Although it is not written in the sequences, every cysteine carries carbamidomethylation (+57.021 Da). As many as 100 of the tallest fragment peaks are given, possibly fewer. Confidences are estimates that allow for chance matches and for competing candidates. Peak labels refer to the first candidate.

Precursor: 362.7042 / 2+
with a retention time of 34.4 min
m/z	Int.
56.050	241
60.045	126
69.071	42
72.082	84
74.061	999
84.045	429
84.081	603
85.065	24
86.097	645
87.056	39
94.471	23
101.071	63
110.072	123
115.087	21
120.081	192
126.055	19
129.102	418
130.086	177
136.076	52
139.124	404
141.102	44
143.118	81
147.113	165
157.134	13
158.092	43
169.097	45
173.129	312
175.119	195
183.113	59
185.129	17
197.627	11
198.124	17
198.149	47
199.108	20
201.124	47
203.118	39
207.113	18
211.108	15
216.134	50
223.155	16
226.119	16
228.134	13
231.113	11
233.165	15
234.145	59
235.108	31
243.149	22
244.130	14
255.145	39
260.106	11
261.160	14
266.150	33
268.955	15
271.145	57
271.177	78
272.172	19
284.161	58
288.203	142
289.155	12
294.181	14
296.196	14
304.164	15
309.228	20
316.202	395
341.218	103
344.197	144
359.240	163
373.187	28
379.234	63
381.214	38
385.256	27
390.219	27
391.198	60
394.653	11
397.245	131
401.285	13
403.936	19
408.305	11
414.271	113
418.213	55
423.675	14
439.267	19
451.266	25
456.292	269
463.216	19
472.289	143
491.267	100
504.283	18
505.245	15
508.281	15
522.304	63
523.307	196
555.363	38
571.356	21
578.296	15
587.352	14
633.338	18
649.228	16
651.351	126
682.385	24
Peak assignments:
74.06,T immonium
84.08,K-NH3 immonium
129.10,y(1)-H2O
120.08,F immonium
130.09,y(1)-NH3
147.11,y(1)
344.20,b(4)
60.05,S immonium
491.27,b(5)
234.15,y(2)
216.13,y(2)-H2O
381.21,y(3)
211.11,y(4)-NH3²⁺
578.30,b(6)
First choice: KTGGFSK (confidence 75%)
Neutral mass: 723.394 Da

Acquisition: Taxonomy: Schistosoma mansoni. The protein sample was treated with trypsin for digestion.